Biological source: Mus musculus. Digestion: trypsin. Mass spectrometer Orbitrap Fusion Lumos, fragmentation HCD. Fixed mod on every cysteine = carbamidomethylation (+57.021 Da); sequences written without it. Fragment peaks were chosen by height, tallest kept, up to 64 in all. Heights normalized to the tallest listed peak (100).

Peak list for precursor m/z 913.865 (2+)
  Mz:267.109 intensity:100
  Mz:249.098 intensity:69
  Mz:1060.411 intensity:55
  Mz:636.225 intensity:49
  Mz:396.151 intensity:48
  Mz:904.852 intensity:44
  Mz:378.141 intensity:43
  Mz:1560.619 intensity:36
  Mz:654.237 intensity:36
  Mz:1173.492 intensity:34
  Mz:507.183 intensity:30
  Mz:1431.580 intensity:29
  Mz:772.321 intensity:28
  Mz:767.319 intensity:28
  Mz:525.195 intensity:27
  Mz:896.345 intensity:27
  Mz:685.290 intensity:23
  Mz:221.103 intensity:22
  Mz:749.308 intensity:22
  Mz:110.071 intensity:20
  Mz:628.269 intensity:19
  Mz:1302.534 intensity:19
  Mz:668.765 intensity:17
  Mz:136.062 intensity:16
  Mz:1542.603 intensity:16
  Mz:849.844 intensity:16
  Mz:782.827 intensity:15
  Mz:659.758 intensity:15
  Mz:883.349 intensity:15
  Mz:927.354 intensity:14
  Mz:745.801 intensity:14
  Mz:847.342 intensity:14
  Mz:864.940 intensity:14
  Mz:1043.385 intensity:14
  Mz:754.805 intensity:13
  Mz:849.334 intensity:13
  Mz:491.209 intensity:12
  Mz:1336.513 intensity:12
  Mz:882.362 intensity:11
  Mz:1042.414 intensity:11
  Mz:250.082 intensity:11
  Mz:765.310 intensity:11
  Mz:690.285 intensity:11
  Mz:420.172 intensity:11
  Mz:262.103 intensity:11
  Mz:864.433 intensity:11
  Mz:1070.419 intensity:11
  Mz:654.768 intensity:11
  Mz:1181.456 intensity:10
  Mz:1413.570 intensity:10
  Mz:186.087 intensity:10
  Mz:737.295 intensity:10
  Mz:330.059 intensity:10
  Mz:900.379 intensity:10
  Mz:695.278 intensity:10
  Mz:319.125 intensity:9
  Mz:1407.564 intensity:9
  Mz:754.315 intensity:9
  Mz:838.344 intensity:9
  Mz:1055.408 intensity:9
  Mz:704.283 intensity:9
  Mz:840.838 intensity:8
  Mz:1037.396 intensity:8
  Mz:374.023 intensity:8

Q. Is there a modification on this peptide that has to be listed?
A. No reportable modification.

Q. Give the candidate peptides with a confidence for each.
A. EHEEELCQSGHATGQD (prob. 99%)

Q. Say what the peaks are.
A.
mz,ion
262.103,y2
319.125,y3
420.172,y4
491.209,y5
628.269,y6
685.290,y7
772.321,y8
900.379,y9
1060.411,y10
1173.492,y11
1302.534,y12
1431.580,y13
1560.619,y14
267.109,b2
396.151,b3
525.195,b4
654.237,b5
767.319,b6
927.354,b7
1055.408,b8
1336.513,b11
668.765,b11++
1407.564,b12
704.283,b12++
754.805,b13++
847.342,b15++
754.315,y8-H2O
882.362,y9-H2O
883.349,y9-NH3
1043.385,y10-NH3
1413.570,y13-H2O
1542.603,y14-H2O
840.838,y15-NH3++
249.098,b2-H2O
378.141,b3-H2O
507.183,b4-H2O
636.225,b5-H2O
749.308,b6-H2O
1037.396,b8-H2O
1181.456,b10-H2O
659.758,b11-H2O++
695.278,b12-H2O++
745.801,b13-H2O++
838.344,b15-H2O++
904.852,prec-H2O++
186.087,int GQ
110.071,Imm-H

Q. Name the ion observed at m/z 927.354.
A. At m/z 927.354: b7, corresponding to the first 7 residues (EHEEELC), charge 1+.